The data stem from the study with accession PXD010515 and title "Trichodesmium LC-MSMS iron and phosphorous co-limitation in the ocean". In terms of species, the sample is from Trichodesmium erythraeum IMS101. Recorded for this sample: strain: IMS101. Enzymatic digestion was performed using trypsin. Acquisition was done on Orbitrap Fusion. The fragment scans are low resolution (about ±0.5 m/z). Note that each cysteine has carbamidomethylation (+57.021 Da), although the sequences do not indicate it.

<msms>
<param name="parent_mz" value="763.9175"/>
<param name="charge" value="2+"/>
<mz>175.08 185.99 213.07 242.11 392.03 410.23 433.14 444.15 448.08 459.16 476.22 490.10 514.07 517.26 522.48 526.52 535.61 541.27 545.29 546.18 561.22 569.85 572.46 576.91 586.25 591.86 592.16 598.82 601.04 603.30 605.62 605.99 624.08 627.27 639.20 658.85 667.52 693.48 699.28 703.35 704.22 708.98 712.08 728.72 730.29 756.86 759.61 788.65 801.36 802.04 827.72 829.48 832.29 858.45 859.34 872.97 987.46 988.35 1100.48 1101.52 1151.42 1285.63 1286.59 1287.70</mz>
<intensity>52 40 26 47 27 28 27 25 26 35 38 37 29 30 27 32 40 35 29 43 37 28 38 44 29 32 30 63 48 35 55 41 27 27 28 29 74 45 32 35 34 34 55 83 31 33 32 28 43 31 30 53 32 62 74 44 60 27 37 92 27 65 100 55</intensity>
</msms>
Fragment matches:
| m/z | ion |
|---|---|
| 1285.63 | y12 |
| 858.45 | y8 |
| 987.46 | y9 |
| 175.08 | y1 |
| 242.11 | b2 |
| 801.36 | y7 |
| 1100.48 | y10 |
| 410.23 | b4-NH3 |
| 988.35 | y9 13C |
ID: LQGQLEGNNVVLSR (90%)
Theoretical neutral mass: 1525.8213 Da; Precursor mass error: -0.5 ppm; Matched intensity: 16%; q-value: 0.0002; Taxon: Trichodesmium erythraeum; Measured neutral mass: 1525.820 Da